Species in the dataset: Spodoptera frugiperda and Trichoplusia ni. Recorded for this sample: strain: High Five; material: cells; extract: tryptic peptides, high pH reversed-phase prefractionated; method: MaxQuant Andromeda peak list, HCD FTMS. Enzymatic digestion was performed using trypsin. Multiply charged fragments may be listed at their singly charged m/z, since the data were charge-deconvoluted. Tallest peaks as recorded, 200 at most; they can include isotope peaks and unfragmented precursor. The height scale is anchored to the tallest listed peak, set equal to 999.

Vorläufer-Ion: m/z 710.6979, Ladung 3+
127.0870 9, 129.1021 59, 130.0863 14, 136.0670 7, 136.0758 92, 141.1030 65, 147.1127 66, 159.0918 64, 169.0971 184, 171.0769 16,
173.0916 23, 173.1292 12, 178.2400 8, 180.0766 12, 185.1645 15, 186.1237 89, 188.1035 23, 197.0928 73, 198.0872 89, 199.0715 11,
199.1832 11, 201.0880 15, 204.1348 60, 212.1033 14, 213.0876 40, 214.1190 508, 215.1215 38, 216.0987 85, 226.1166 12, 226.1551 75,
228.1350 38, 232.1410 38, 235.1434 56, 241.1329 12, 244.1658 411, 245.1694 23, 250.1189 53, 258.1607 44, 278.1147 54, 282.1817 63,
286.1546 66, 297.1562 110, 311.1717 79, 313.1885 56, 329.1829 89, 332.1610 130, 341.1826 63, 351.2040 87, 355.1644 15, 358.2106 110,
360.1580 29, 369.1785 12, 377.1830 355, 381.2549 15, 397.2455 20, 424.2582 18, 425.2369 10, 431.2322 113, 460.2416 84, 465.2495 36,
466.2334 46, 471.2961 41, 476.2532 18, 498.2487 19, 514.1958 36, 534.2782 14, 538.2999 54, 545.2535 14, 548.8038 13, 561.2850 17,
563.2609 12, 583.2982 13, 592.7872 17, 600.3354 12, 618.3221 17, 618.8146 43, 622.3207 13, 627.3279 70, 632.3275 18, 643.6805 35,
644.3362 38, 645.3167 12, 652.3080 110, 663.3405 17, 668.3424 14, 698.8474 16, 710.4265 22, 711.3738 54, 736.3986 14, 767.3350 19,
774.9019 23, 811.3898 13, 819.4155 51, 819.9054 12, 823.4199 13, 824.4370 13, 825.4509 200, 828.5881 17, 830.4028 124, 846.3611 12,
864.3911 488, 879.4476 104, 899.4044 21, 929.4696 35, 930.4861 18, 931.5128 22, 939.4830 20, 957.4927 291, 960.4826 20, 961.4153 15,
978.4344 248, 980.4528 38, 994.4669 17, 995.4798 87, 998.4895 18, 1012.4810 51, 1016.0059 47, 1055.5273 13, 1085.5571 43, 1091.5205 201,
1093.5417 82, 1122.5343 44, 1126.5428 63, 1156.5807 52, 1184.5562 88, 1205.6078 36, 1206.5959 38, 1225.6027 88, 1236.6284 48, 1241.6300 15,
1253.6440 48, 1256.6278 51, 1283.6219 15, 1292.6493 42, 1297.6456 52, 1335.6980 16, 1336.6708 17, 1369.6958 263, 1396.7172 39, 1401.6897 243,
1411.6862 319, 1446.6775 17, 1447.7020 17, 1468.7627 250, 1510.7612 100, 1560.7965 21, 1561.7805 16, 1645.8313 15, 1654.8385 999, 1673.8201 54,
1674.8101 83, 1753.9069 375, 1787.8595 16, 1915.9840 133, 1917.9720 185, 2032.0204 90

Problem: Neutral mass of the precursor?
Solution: (m/z − 1.00728) × 3 = 2129.072 Da.

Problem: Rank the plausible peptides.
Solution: VNYVWVLC[+57.0215]RDPQELNPK [0.99]

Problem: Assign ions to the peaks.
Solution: y1+ 147.1127 | y2+ 244.1658 | y3+ 358.2106 | y4+ 471.2961 | y5+ 600.3354 | y7+ 825.4509 | y11+ 1369.6958 | y12+ 1468.7627 | y13+ 1654.8385 | y14+ 1753.9069 | y16++ 1016.0059 | b2+ 214.1190 | b3+ 377.1830 | b4+ 476.2532 | b13++ 830.4028 | y1-H2O+ 129.1021 | y1-NH3+ 130.0863 | y2-H2O+ 226.1551 | y3-NH3+ 341.1826 | y13-NH3++ 819.4155 | b2-NH3+ 197.0928 | b3-NH3+ 360.1580 | a2+ 186.1237 | internal NP 212.1033 | internal DP 213.0876 | internal LN 228.1350 | internal NY-CO 250.1189 | internal VW-CO 258.1607 | internal NY 278.1147 | internal VW 286.1546 | internal PQE 355.1644 | internal LC[+57.0215]RD 545.2535 | internal NYVW 563.2609 | imm Y 136.0758 | imm W 159.0918 | b2+ iso1 215.1215 | y2+ iso1 245.1694

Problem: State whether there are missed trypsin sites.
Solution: The enzyme failed to cut after R9, giving a count of 1.

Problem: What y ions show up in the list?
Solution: y1, y2, y3, y4, y5, y7, y11, y12, y13, y14 and y16.